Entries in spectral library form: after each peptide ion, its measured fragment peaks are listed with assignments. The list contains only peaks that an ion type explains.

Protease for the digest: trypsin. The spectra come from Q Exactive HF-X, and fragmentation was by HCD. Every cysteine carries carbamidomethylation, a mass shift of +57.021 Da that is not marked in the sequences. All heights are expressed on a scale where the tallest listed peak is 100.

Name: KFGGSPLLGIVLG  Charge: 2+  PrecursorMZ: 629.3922
120.083 12 F immonium
171.115 8 y2-H2O+
185.167 22 internal IV-CO
189.126 59 y2+
199.184 12 internal LL-CO
211.147 5 internal PL
213.163 27 internal IV
227.179 16 internal LL
270.186 11 y3-H2O+
288.197 9 y3+
429.255 21 b9++
477.255 7 b5+
485.799 17 b10++
687.394 8 b7+
800.476 14 b8+
857.500 100 b9+
952.575 6 b10-H2O+
970.586 88 b10+
1051.648 6 b11-H2O+
1069.656 58 b11+
Probability correct: 99%

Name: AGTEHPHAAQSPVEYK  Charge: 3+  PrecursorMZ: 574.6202
101.073 14 a2+
110.073 20 H immonium
129.068 10 b2+
129.104 44 y1-H2O+
130.088 23 y1-NH3+
136.078 100 Y immonium
147.115 66 y1+
211.111 25 y3-H2O++
310.181 61 y2+
318.179 12 y5++
326.176 17 internal PVE
365.672 13 b7++
401.190 10 b8++
421.215 13 y3-H2O+
436.710 9 b9++
439.225 12 y3+
496.222 12 b5+
613.819 14 y11++
635.348 29 y5+
722.383 21 y6+
730.338 9 b7+
825.915 9 y15++
826.410 15 y15++ 13C
Probability correct: 99%

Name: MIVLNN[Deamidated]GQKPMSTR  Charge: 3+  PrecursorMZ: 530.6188
104.055 19 M immonium
175.122 7 y1+
185.168 21 internal IV-CO
213.163 14 internal IV
217.140 100 a2+
228.138 3 internal LN
230.080 2 internal NN[Deamidated]
245.135 29 b2+
257.164 4 internal QK
301.119 2 internal N[Deamidated]GQ
343.165 2 internal LNN[Deamidated]
344.206 5 b3+
363.205 3 y3+
415.164 2 internal NN[Deamidated]GQ
442.236 2 internal VLNN[Deamidated]
452.744 12 y8++
510.258 14 y9++
558.276 3 y10-H2O++
558.767 7 y10-NH3++
567.280 29 y10++
591.300 48 y5+
614.819 2 y11-H2O++
615.311 5 y11-NH3++
623.824 30 y11++
664.358 3 y12-H2O++
673.358 40 y12++
719.396 9 y6+
729.901 6 y13++
847.456 3 y7+
904.480 9 y8+
1019.509 10 y9+
1116.528 3 y10-NH3+
1133.553 9 y10+
Probability correct: 99%